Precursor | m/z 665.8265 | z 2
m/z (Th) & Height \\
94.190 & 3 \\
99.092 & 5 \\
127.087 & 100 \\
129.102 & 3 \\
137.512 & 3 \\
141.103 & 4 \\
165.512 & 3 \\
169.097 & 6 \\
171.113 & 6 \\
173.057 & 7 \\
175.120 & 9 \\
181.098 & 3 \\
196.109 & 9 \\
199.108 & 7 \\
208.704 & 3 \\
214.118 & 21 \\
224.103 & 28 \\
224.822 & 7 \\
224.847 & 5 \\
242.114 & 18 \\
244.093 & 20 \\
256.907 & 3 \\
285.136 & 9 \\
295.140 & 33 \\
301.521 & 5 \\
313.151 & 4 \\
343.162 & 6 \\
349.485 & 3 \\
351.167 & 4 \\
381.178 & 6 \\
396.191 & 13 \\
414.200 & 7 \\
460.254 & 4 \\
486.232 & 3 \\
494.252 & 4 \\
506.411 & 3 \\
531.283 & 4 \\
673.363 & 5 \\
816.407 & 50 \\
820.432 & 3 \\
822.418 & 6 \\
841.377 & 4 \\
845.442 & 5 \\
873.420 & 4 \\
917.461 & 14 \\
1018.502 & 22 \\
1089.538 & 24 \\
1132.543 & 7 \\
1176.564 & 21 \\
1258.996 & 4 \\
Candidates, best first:
#1 (cam)-PSATTPTMSAGPR - 80%
Observed mass: 1329.638 Da
Peak labels:
- y1, 175.120
- y8, 816.407
- y9, 917.461
- y10, 1018.502
- y11, 1089.538
- y12, 1176.564
- b2, 242.114
- b3, 313.151
- b4, 414.200
- b2-H2O, 224.103
- b3-H2O, 295.140
- b4-H2O, 396.191
- a1, 127.087
- a2, 214.118
- internal TP-CO, 171.113
- internal TP-H2O, 181.098
- internal TP, 199.108

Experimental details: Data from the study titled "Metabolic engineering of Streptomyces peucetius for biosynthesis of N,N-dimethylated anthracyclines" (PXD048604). Taxon: Streptomyces peucetius subsp. caesius. Proteins were proteolysed with trypsin. Fragment spectra were generated by HCD and measured on Q Exactive HF.